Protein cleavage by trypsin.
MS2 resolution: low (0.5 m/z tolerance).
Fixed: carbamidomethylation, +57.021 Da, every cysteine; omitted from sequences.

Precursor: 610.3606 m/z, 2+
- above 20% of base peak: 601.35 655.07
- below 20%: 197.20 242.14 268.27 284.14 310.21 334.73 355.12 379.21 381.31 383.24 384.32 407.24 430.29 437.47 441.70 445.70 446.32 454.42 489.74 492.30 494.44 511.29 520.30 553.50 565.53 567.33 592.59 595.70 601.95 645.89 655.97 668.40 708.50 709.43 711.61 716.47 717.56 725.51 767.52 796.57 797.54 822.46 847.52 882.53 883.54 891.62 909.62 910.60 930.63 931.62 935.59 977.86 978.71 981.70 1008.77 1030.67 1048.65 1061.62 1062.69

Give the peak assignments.
268.27 is y2 +LK(+8), 381.31 is y3 +L, 494.44 is y4 +I, 565.53 is y5 +A, 891.62 is y8 +PND, 446.32 is y8++, 978.71 is y9 +S, 489.74 is y9++, 242.14 is b2 +QL, 709.43 is b7-NH3, 822.46 is b8-NH3, 935.59 is b9-NH3, 1048.65 is b10-NH3, 601.35 is p-H2O++

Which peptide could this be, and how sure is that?
QLSPNDAILLK(+8) (prob. 99%)

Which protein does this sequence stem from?
DUF4393 domain-containing protein (NWMN_0274, A0A0H3KFS4), residues 123 to 133.

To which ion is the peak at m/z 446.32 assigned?
The peak at m/z 446.32 is y8++: the last 8 residues (PNDAILLK), charge 2+.

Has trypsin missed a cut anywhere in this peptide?
It has none.

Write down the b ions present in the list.
b2.